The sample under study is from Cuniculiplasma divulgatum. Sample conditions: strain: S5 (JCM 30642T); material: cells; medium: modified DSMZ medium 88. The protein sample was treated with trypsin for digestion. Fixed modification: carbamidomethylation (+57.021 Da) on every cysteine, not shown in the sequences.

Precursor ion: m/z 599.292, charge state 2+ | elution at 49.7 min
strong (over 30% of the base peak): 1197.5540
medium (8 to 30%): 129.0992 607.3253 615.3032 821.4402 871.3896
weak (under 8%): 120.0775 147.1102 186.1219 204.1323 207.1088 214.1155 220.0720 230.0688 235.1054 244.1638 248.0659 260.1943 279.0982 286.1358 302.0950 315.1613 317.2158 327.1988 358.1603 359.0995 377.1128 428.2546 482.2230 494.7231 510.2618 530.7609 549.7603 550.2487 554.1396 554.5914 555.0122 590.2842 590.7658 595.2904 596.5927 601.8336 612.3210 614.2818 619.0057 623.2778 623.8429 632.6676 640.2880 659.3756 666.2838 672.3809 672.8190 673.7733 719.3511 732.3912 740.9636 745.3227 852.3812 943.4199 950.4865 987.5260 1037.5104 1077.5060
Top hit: VNIPYYDGEK
How sure: probable
Monoisotopic mass: 1196.5714 Da
Matched intensity: 15%
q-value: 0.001
Protein match: Type III restriction-modification system subunit M (CSP5_1793, A0A1N5WEP3)
Location: 887-896
Taxon: Cuniculiplasma divulgatum
Observed mass: 1196.569 Da
Residues whose order the peaks leave open: P4-E9
Peak annotations: 871.3896 [y7], 129.0992 [y1-18], 214.1155 [b2], 590.2842 [parent-18^2], 147.1102 [y1], 549.7603 [y9^2], 186.1219 [a2], 590.7658 [parent-17^2], 327.1988 [b3], 315.1613 [y3-18]